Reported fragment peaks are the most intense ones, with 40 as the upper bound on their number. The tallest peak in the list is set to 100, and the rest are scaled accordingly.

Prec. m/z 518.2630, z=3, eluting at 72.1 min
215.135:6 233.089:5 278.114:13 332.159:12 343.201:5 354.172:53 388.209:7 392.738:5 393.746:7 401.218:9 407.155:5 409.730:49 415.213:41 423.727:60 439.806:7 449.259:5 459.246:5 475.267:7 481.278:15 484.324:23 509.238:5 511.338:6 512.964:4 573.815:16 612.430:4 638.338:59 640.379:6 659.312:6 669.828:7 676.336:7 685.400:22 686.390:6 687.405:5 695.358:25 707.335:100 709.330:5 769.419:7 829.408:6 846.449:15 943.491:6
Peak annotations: y_6 (707.335) | y_6++ (354.172) | y_10++ (573.815) | y_11++ +E (638.338) | y_12++ +N (695.358) | b_2 +YN (278.114) | b_3 +E (407.155) | b_5 +LR (676.336) | b_6++ +V (388.209) | b_7 +A (846.449) | b_7++ (423.727) | b_8 +P (943.491) | b_11++ +EEH (669.828) | b_5-NH3 (659.312) | b_7-NH3++ (415.213)
Proposed sequence: YNELRVAPEEHPV
Conf.: 0.95
Other candidates: YNELRVAPDEHPI, probability 0.05
Bonds covered: 8 of 12
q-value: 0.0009
Residues the ladder does not order: L4-R5, E9-H11, P12-V13

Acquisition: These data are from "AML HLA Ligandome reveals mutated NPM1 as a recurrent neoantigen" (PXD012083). The sample is from Homo sapiens. Experimental condition: material: peripheral blood mononuclear cells; clinical group: acute myeloid leukemia; extract: HLA-bound peptides (immunoprecipitation). The experiment did not involve protease digestion of the sample. The technique used to fragment the peptides was CID.